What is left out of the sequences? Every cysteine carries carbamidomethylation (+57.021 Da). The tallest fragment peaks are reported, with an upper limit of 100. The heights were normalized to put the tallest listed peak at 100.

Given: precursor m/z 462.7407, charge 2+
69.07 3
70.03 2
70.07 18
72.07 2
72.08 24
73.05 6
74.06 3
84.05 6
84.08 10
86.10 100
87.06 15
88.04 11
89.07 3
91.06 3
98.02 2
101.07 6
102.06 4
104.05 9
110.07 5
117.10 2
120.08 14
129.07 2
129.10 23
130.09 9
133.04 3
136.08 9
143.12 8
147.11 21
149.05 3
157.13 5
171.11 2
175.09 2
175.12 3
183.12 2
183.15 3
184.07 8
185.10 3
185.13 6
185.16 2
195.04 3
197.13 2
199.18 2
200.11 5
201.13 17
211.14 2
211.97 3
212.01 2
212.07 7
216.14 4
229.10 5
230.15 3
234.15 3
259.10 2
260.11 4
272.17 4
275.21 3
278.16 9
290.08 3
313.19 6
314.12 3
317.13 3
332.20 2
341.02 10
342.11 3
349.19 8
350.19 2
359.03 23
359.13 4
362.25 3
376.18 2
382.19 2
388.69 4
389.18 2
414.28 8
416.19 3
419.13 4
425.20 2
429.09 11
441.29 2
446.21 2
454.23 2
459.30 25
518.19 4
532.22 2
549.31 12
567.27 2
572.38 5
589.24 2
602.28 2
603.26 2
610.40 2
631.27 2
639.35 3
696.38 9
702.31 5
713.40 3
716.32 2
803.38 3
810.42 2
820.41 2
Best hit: NNFSLAMK
Conf.: 99%
Modified residues: none | Error: +14.4 ppm | Share of listed intensity explained: 40% | Cleavages seen: 5 of 7 | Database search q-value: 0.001 | Taxon: Homo sapiens | Peptide ends: one end was not made by the enzyme
Fragment annotation: imm. K-17 = 84.08, imm. L/I = 86.10, a1 = 87.06, imm. M = 104.05, imm. F = 120.08, y1-18 = 129.10, y1-17 = 130.09, y1 = 147.11, b2-17 = 212.07, b2 = 229.10, internal-SLA = 272.17, y2 = 278.16, y3 = 349.19, prec-17(2+) = 454.23, y5 = 549.31, y6 = 696.38

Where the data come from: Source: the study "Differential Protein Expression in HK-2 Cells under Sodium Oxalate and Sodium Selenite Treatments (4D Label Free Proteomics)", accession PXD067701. Sample species: Homo sapiens. Sample conditions: strain: HK-2; material: cells; treatment: sodium oxalate. The protein sample was treated with trypsin for digestion. Acquired on Q Exactive with HCD.